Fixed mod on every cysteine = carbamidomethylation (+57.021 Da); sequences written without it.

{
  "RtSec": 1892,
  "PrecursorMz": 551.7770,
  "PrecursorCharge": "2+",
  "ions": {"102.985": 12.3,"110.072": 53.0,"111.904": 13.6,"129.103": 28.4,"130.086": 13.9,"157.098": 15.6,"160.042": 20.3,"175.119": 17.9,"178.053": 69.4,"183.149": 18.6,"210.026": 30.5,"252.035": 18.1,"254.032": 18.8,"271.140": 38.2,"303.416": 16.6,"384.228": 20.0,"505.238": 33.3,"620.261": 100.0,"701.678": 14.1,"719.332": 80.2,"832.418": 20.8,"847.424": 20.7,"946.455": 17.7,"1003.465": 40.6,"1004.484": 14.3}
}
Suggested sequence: VGNLVDSNER
Assignment confidence: confident
Calculated monoisotopic mass: 1101.5415 Da; Explained intensity: 50%; Bonds covered: 6 of 9; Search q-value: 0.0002; Neutral mass: 1101.539 Da; Stretches of unproven order: V1-G2, S7-E9
Fragment assignments: 175.119 = y1, 505.238 = y4, 620.261 = y5, 719.332 = y6, 832.418 = y7, 946.455 = y8, 157.098 = b2, 271.140 = b3, 384.228 = b4, 129.103 = a2

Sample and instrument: enzyme=trypsin. Tandem mass spectra were obtained on Q Exactive by means of HCD fragmentation.